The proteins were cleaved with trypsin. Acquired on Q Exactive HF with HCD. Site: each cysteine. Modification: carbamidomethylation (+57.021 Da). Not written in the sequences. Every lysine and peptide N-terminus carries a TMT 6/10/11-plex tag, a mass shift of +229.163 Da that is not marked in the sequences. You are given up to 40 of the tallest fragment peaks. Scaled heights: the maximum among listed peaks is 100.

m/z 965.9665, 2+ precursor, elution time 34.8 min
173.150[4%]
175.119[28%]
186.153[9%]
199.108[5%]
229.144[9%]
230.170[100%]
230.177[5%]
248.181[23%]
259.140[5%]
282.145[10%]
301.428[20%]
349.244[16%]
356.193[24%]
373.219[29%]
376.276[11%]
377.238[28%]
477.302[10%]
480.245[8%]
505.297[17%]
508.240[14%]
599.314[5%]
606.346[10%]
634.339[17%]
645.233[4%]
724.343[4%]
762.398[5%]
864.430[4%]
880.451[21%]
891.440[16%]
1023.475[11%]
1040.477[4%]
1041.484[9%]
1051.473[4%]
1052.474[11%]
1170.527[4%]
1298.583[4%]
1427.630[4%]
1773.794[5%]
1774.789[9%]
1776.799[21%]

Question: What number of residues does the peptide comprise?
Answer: 14 residues in total.

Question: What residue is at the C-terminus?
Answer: Arginine [R].

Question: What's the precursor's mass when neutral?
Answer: 1929.918 Da, found by subtracting 1.00728 from the m/z and multiplying the difference by 2.

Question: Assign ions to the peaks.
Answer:
- 175.119: y1
- 373.219: y3
- 599.314: y5
- 880.451: y8
- 1040.477: y9
- 377.238: b1
- 505.297: b2
- 634.339: b3
- 762.398: b4
- 891.440: b5
- 1051.473: b6
- 259.140: y2-NH3
- 356.193: y3-NH3
- 349.244: a1
- 477.302: a2
- 606.346: a3
- 1023.475: a6
- 199.108: PT internal
- 282.145: PPS internal
- 508.240: PPSPE internal
- 230.170: whole tag

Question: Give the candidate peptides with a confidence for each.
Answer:
- FQEQECPPSPEPTR | firm

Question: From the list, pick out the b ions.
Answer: b1, b2, b3, b4, b5 and b6.